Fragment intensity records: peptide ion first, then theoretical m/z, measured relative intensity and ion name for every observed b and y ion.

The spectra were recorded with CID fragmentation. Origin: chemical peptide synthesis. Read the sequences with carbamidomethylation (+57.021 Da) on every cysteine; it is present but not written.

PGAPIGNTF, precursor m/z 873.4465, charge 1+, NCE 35
323.171/5 = b4
436.255/15 = b5
438.198/2 = y4
493.277/12 = b6
607.320/17 = b7
648.335/100 = y6
708.367/12 = b8
719.372/23 = y7
776.394/2 = y8

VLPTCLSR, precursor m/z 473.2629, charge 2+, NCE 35
213.160/12 = b2
367.187/100 = y6²⁺
423.729/1 = y7²⁺
733.366/42 = y6

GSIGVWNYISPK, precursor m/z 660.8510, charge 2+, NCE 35
244.166/15 = y2
315.166/5 = b4
331.198/71 = y3
414.235/22 = b5
444.282/7 = y4
532.282/5 = y9²⁺
588.824/15 = y10²⁺
600.314/7 = b6
607.345/7 = y5
632.340/15 = y11²⁺
714.357/5 = b7
721.388/22 = y6
877.420/5 = b8
907.467/100 = y7
990.504/44 = b9
1006.536/12 = y8
1063.557/27 = y9
1077.536/22 = b10
1174.589/2 = b11

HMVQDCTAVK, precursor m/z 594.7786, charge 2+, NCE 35
246.181/3 = y2
269.107/43 = b2
317.218/2 = y3
368.175/8 = b3
418.266/2 = y4
472.192/2 = b8²⁺
496.234/4 = b4
526.249/3 = y9²⁺
578.297/25 = y5
611.261/17 = b5
693.324/10 = y6
771.291/2 = b6
821.382/29 = y7
872.339/3 = b7
920.451/100 = y8
943.376/16 = b8
1042.444/17 = b9
1051.491/33 = y9

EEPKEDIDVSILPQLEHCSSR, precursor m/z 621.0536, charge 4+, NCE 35
259.092/2 = b2
371.842/3 = y9³⁺
409.536/4 = y10³⁺
447.231/3 = y11³⁺
476.242/7 = y12³⁺
478.714/2 = b8²⁺
508.733/2 = y8²⁺
509.214/10 = y4
528.248/4 = b9²⁺
547.607/7 = y14³⁺
557.259/100 = y9²⁺
571.764/4 = b10²⁺
585.302/5 = y15³⁺
613.283/12 = b5
613.801/43 = y10²⁺
628.306/2 = b11²⁺
658.334/1 = b17³⁺
666.658/1 = y17³⁺
670.343/30 = y11²⁺
684.848/10 = b12²⁺
709.356/1 = y18³⁺
713.859/59 = y12²⁺
741.707/17 = y19³⁺
763.393/8 = y13²⁺
784.721/1 = y20³⁺
797.404/3 = b14²⁺
820.907/5 = y14²⁺
841.394/1 = b7
853.946/1 = b15²⁺
956.421/4 = b8

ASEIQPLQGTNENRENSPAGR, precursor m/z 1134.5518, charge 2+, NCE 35
400.230/12 = y4
401.203/7 = b4
487.262/9 = y5
529.262/5 = b5
565.271/1 = y10²⁺
601.305/29 = y6
622.292/4 = y11²⁺
626.314/1 = b6
672.816/2 = y12²⁺
701.327/8 = y13²⁺
730.348/14 = y7
739.398/5 = b7
765.356/2 = y14²⁺
769.882/2 = b14²⁺
834.403/4 = b15²⁺
867.457/7 = b8
870.425/47 = y16²⁺
886.449/5 = y8
891.424/4 = b16²⁺
924.479/3 = b9
934.940/10 = b17²⁺
983.467/22 = b18²⁺
990.996/100 = y18²⁺
1000.492/36 = y9
1018.985/7 = b19²⁺
1025.526/3 = b10
1047.496/9 = b20²⁺
1055.517/18 = y19²⁺
1099.033/23 = y20²⁺
1129.534/1 = y10
1243.577/2 = y11
1268.612/9 = b12
1344.625/2 = y12
1401.646/7 = y13
1529.705/2 = y14
1538.756/9 = b14
1667.798/18 = b15
1739.842/3 = y16
1781.841/5 = b16
1868.873/7 = b17

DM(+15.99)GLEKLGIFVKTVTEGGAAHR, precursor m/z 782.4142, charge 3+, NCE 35
256.140/2 = y5²⁺
263.070/5 = b2
312.178/5 = y2
320.091/8 = b3
383.215/8 = y3
399.696/2 = y8²⁺
430.713/2 = b8²⁺
433.175/5 = b4
454.252/5 = y4
499.754/8 = y10²⁺
511.274/15 = y5
560.789/8 = b10²⁺
562.218/8 = b5
563.802/18 = y11²⁺
568.295/48 = y6
610.323/8 = b11²⁺
613.336/10 = y12²⁺
674.371/8 = b12²⁺
686.870/12 = y13²⁺
690.313/8 = b6
697.338/40 = y7
724.895/27 = b13²⁺
743.412/100 = y14²⁺
771.923/22 = y15²⁺
774.429/8 = b14²⁺
798.385/80 = y8
803.397/12 = b7
824.953/5 = b15²⁺
828.465/22 = y16²⁺
860.418/8 = b8
889.474/12 = b16²⁺
892.513/30 = y17²⁺
897.454/40 = y9
917.985/8 = b17²⁺
946.495/8 = b18²⁺
957.034/20 = y18²⁺
973.502/20 = b9
982.014/12 = b19²⁺
998.501/77 = y10
1013.576/10 = y19²⁺
1017.532/8 = b20²⁺
1042.087/15 = y20²⁺
1086.062/15 = b21²⁺
1115.604/2 = y21²⁺
1120.571/10 = b10
1126.596/12 = y11
1219.639/22 = b11
1225.665/2 = y12
1347.734/5 = b12

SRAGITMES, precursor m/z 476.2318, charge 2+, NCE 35
235.092/7 = y2
244.140/5 = b2
359.189/6 = b7²⁺
366.133/5 = y3
372.199/2 = b4
423.711/75 = b8²⁺
432.716/6 = y8²⁺
467.181/100 = y4
485.283/21 = b5
580.265/1 = y5
586.331/11 = b6
708.323/6 = y7
717.371/31 = b7
846.414/14 = b8

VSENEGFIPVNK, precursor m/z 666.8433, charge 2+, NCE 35
261.156/5 = y2
430.193/1 = b4
457.277/100 = y4
559.236/7 = b5
570.361/13 = y5
573.793/2 = y10²⁺
616.257/1 = b6
617.309/4 = y11²⁺
717.429/4 = y6
763.326/4 = b7
774.451/16 = y7
876.410/28 = b8
903.493/3 = y8
1017.536/4 = y9
1072.531/4 = b10
1146.579/2 = y10
1186.574/2 = b11

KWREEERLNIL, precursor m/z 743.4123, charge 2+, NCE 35
429.709/4 = b6²⁺
471.283/12 = b3
472.313/4 = y4
508.275/27 = y8²⁺
564.301/8 = b8²⁺
586.325/42 = y9²⁺
600.325/17 = b4
621.323/52 = b9²⁺
628.414/85 = y5
677.865/65 = b10²⁺
679.365/58 = y10²⁺
729.368/90 = b5
757.457/100 = y6
858.410/40 = b6
886.499/23 = y7
1015.542/52 = y8
1171.643/10 = y9
1241.639/2 = b9